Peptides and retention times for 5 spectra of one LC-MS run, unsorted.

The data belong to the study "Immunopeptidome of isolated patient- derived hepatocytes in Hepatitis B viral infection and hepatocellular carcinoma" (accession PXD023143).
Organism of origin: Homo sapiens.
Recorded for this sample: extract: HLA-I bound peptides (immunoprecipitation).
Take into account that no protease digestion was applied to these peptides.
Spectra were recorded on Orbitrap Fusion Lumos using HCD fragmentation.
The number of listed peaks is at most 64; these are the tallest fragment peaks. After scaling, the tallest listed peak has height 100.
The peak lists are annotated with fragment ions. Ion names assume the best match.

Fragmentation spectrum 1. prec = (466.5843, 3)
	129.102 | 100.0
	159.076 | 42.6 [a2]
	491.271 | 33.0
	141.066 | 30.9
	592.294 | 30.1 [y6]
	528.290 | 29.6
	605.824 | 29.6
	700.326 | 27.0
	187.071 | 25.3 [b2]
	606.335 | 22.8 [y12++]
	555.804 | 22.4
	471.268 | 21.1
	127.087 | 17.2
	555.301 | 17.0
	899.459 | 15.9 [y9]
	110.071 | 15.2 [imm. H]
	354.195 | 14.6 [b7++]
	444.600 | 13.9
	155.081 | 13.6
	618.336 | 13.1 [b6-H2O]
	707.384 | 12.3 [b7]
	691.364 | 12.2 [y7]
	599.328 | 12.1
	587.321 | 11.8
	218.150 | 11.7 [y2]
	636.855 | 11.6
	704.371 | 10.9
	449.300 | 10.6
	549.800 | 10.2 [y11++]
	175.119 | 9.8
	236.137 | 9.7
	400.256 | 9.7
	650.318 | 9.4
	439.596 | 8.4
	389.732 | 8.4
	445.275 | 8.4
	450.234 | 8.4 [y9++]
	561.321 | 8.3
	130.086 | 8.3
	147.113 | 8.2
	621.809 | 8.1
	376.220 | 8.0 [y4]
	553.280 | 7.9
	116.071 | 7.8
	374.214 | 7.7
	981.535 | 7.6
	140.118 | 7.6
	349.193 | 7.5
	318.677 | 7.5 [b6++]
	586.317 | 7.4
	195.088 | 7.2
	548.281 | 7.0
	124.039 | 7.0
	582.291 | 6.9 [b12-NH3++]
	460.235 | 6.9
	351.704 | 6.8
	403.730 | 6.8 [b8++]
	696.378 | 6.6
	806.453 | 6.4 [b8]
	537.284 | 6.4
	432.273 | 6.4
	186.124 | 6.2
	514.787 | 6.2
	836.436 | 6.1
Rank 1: GELAKHAVSEGTKA
Assignment confidence: almost certain, 99%
tR = 22.8 min

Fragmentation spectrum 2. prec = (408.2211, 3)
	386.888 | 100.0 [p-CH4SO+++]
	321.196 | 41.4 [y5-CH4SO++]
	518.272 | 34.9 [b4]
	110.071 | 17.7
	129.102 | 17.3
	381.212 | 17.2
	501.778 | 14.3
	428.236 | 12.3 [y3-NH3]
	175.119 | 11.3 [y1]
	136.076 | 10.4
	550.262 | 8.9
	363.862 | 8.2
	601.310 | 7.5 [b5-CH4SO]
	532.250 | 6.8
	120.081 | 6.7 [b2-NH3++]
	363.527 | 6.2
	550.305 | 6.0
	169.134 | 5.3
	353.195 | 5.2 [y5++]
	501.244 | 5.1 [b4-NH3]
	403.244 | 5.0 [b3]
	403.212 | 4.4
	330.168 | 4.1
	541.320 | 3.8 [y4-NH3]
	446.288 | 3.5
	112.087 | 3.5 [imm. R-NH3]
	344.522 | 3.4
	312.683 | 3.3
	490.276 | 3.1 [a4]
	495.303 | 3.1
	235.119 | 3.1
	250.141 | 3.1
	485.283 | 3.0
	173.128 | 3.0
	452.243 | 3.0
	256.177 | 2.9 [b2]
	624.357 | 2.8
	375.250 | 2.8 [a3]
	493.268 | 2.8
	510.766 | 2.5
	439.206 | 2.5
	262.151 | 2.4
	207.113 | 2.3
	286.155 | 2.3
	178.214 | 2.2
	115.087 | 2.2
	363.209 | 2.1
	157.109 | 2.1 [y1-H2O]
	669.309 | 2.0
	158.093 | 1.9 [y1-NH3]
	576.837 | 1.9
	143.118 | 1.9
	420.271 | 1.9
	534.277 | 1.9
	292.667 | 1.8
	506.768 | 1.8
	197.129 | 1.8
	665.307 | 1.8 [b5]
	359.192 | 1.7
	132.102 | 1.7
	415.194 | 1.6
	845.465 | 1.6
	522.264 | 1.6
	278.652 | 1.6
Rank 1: RVFDM(ox)LNRR
Assignment confidence: almost certain, 99%
tR = 33.2 min

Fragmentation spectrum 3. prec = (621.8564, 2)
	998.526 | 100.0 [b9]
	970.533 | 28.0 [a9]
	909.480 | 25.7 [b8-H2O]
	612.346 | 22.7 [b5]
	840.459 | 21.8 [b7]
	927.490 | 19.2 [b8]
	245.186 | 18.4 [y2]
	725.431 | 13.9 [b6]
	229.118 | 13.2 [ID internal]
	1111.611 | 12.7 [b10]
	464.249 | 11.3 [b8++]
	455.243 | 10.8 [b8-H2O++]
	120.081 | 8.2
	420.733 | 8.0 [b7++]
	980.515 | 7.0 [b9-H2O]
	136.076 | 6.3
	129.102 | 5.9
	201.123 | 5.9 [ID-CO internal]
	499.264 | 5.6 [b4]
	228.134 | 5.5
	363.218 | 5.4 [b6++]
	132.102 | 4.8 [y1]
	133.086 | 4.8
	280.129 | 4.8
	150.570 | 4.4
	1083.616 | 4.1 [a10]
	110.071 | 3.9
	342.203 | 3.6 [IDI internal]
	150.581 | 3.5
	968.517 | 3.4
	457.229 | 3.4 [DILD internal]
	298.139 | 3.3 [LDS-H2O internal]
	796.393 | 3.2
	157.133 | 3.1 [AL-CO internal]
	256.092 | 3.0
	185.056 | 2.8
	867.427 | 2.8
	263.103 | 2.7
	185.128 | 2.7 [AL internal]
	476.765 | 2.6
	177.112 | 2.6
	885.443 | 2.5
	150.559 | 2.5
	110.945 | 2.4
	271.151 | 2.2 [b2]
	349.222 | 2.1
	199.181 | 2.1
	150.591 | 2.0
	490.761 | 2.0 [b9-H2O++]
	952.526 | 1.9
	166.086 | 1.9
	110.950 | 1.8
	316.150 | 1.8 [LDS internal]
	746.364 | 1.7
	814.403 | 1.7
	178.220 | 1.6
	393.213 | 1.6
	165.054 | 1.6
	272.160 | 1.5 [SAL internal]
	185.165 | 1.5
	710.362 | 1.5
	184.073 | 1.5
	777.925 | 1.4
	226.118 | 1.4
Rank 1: NRIDILDSALL
Assignment confidence: almost certain, 99%
tR = 82.4 min

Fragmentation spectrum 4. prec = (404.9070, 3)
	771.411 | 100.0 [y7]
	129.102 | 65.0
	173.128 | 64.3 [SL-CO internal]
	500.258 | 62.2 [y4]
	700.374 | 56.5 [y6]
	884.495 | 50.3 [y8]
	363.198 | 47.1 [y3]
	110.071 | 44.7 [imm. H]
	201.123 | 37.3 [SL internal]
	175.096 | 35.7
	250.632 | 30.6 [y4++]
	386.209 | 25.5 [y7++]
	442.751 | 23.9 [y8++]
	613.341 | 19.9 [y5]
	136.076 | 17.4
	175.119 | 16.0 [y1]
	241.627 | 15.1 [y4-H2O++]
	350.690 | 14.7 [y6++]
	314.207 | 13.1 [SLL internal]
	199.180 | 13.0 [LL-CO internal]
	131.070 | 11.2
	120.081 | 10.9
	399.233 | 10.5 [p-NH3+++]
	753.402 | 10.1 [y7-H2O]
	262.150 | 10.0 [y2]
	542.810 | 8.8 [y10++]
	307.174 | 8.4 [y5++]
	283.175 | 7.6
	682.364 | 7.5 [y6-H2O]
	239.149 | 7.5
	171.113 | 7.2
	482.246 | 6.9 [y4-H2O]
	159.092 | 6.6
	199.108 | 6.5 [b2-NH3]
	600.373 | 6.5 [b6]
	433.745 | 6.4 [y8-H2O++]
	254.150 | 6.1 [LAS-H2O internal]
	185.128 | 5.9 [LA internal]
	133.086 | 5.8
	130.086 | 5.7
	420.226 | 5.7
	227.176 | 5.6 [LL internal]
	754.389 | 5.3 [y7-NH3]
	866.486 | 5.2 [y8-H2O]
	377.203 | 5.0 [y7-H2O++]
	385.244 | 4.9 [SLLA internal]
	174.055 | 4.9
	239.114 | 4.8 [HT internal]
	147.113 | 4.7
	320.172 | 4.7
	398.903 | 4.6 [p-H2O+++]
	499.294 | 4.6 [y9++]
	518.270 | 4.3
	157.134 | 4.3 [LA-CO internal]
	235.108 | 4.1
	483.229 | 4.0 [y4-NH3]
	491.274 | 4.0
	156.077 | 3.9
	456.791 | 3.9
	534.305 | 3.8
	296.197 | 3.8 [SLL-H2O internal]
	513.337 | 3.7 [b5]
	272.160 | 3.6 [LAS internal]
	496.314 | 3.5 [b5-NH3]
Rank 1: KSLLASLHTSR
Assignment confidence: almost certain, 99%
tR = 40.8 min

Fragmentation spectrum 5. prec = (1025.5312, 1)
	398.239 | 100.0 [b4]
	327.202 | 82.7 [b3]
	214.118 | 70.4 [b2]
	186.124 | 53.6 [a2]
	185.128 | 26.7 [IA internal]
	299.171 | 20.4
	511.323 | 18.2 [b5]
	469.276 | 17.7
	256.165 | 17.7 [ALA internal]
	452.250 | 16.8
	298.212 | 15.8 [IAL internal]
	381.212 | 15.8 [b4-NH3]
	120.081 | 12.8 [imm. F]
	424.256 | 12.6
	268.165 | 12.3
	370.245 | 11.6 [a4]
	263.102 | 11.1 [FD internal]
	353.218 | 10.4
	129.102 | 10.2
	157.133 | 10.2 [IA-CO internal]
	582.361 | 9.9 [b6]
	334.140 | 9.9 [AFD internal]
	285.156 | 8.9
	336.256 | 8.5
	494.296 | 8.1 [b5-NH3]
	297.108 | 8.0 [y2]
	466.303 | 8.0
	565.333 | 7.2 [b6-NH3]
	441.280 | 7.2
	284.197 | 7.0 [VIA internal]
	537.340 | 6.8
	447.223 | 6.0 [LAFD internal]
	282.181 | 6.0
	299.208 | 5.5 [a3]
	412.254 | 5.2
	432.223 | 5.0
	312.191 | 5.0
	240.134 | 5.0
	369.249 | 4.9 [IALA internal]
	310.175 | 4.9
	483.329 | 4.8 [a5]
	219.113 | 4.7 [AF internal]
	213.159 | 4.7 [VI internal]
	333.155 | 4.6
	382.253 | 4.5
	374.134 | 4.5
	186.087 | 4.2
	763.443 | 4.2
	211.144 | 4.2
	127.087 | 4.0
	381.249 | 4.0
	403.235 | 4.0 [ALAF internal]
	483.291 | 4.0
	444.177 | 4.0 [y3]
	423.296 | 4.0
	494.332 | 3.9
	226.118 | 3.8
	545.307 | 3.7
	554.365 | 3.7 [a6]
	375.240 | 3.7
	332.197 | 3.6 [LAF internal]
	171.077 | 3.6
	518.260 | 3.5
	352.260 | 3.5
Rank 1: NVIALAFDY
Assignment confidence: almost certain, 99%
tR = 90.3 min